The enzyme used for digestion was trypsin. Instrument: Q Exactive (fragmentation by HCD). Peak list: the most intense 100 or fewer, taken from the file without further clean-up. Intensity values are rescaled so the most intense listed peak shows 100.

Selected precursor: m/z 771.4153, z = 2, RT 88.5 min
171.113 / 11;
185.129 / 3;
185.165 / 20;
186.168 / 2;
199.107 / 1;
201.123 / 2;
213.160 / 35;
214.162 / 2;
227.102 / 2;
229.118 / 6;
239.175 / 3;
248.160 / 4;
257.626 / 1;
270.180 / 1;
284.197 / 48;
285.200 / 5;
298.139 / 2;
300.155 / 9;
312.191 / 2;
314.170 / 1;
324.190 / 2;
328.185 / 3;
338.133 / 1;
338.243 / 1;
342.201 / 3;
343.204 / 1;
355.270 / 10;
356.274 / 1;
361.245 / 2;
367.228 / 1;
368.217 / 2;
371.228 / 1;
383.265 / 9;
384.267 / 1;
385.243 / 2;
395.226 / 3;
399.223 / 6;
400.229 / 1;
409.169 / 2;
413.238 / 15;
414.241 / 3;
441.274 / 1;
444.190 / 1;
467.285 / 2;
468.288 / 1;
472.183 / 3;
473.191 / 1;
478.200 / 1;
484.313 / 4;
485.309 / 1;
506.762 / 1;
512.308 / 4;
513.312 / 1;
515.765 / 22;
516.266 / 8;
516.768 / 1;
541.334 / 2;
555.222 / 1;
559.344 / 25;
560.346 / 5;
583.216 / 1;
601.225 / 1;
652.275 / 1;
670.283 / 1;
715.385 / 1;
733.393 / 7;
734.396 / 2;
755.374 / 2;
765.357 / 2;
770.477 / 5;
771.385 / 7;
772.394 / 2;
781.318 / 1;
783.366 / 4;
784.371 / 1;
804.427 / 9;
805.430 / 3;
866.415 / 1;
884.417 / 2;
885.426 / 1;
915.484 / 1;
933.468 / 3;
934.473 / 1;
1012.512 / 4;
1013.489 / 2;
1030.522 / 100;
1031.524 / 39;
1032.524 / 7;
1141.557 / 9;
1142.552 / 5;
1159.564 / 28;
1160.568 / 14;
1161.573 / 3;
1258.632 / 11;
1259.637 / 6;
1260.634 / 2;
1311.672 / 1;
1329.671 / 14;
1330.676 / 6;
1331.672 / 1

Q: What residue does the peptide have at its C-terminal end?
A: K = lysine.

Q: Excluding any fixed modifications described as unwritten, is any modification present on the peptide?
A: Yes, namely propionamide on C9.

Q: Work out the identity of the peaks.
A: 248.16 y2, 361.25 y3, 559.34 y5, 733.39 y6, 804.43 y7, 933.47 y8, 1030.52 y9, 515.77 y9^2, 1159.56 y10, 1258.63 y11, 1329.67 y12, 213.16 b2, 284.20 b3, 383.27 b4, 512.31 b5, 541.33 y5-H2O, 715.39 y6-H2O, 1012.51 y9-H2O, 1013.49 y9-NH3, 506.76 y9-H2O^2, 1141.56 y10-H2O, 185.17 a2, 355.27 a4, 484.31 a5, 171.11 int(AV), 185.13 int(LA), 199.11 int(PT), 201.12 int(VE-CO), 227.10 int(EP), 229.12 int(VE), 298.14 int(PEA), 300.16 int(AVE), 312.19 int(PTL), 413.24 int(LAVE), 444.19 int(AC[Propionamide]PT), 472.18 int(PEAC[Propionamide]), 670.28 int(PEAC[Propionamide]PT), 186.17 a2 iso1, 214.16 b2 iso1, 285.20 b3 iso1, 356.27 a4 iso1, 384.27 b4 iso1, 414.24 int(LAVE) iso1, 473.19 int(PEAC[Propionamide]) iso1, 513.31 b5 iso1, 516.27 y9^2 iso1, 516.77 y9^2 iso2, 560.35 y5 iso1, 734.40 y6 iso1, 805.43 y7 iso1, 934.47 y8 iso1, 1031.52 y9 iso1, 1032.52 y9 iso2, 1142.55 y10-H2O iso1, 1160.57 y10 iso1, 1161.57 y10 iso2, 1259.64 y11 iso1, 1260.63 y11 iso2, 1330.68 y12 iso1, 1331.67 y12 iso2

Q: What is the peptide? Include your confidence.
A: VLAVEPEAC[Propionamide]PTLTK, fairly high

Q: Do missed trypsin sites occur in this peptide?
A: No site was missed.

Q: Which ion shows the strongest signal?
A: Peak m/z 1030.522 -> y9: the last 9 residues (PEACPTLTK), charge 1+.

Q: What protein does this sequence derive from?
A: Tryptophan synthase beta chain 2 (trpB2, O67409), residues 290 to 303.